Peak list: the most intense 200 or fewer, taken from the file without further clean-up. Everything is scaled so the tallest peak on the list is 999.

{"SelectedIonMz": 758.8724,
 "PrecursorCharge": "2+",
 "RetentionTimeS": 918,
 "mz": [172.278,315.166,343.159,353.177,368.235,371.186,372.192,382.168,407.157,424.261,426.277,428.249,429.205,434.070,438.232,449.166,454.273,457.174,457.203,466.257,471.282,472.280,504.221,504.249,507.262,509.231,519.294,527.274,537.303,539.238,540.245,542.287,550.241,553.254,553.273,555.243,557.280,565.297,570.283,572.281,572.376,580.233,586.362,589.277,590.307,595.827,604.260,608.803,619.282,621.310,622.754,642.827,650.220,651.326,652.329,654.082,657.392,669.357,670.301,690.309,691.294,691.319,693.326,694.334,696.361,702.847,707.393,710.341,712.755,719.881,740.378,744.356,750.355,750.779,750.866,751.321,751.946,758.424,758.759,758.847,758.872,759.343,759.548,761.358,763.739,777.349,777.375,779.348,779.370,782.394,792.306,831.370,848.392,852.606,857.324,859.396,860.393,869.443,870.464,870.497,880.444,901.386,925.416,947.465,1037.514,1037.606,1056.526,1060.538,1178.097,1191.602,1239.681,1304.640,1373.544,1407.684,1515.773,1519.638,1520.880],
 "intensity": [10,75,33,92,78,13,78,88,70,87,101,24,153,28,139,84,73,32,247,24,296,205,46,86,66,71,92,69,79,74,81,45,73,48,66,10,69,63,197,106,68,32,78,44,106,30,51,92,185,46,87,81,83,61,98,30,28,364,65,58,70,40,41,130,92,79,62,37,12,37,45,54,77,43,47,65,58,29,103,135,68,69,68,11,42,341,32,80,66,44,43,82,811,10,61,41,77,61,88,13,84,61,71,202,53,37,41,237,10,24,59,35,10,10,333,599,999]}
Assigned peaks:
y5+	619.282
y6+	690.309
y7+	777.349
y8+	848.392
y9+	947.465
y10+	1060.538
y13++	652.329
b5+	457.203
b6+	570.283
b7+	669.357
b8+	740.378
y4-H2O+	504.221
y8-NH3+	831.370
y14-NH3++	693.326
b6-NH3+	553.254
b10-H2O+	880.444
a5+	429.205
precursor-NH3++	750.355
precursor++	758.872
VGGE internal	343.159
Putative IDs:
1) NVGGELVASAPEMSR - 90%
Modified residues: none
Error: -3.2 ppm
Backbone bonds with an ion: 7 of 14
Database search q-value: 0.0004
Protein match: HPr kinase/phosphorylase (hprK, B2UMM0)
Location: 196-210
Neutral mass: 1515.730 Da

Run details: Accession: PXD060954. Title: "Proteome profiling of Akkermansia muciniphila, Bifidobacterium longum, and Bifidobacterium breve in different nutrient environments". organism=Akkermansia muciniphila ATCC BAA-835. The sample: strain: ATCC BAA-835; treatment: monoculture; medium: BHI base medium; material: cell pellet; time: 24 h. Proteins were digested with trypsin. Instrument: timsTOF Pro.